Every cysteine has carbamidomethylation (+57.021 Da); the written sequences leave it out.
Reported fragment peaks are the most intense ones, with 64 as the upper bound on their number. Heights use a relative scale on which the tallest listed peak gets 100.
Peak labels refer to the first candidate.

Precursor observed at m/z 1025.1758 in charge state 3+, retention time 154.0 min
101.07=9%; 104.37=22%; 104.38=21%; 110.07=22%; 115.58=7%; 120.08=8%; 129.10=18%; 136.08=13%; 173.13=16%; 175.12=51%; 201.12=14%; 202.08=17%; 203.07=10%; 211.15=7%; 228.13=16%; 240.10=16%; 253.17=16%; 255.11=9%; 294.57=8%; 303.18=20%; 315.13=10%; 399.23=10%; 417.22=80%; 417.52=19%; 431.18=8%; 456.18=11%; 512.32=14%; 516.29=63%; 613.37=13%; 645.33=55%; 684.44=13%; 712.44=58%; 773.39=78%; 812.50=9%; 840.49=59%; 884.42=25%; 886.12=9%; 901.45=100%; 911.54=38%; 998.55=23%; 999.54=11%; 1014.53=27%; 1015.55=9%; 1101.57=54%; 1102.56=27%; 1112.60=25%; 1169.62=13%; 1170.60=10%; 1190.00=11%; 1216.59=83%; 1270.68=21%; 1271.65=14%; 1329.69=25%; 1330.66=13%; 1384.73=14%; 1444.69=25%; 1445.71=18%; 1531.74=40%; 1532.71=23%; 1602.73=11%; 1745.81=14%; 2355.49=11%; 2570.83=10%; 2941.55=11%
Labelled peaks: [(175.12, "y1 +R"), (303.18, "y2 +Q"), (417.22, "y3 +N"), (516.29, "y4 +V"), (645.33, "y5 +E"), (773.39, "y6 +Q"), (901.45, "y7 +Q"), (1014.53, "y8 +I"), (1101.57, "y9 +S"), (1216.59, "y10 +D"), (1329.69, "y11 +I"), (1444.69, "y12 +D"), (1531.74, "y13 +S"), (399.23, "b3 +IRE"), (512.32, "b4 +L"), (613.37, "b5 +T"), (712.44, "b6 +V"), (840.49, "b7 +Q"), (911.54, "b8 +A"), (998.55, "b9 +S"), (1112.60, "b10 +N"), (1169.62, "b11 +G"), (1270.68, "b12 +T"), (1384.73, "b13 +N"), (884.42, "y7-NH3"), (253.17, "b2-NH3"), (812.50, "a7"), (173.13, "int(TV-CO)"), (201.12, "int(TV)"), (202.08, "int(SN)"), (203.07, "int(SD)"), (228.13, "int(VQ)"), (431.18, "int(SDID)"), (101.07, "Imm-Q")]
Interpretation: IRELTVQASNGTNSASDIDSIQQEVNQR (99%)
PTMs: none
Chemical formula: C124H209N41O50
Calculated mass: 3072.5072 Da
Matched intensity: 74%
Cleavages seen: 24 of 27
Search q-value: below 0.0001
Taxon: Bordetella bronchiseptica
Measured neutral mass: 3072.506 Da
Order not fixed by the main ion series: I1-E3, S14-A15

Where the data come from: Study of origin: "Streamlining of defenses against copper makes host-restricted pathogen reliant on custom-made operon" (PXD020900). Organism(s): Bordetella bronchiseptica. Recorded for this sample: material: cells; medium: Stainer-Scholte medium. Protein cleavage by trypsin. Data acquired on Q Exactive.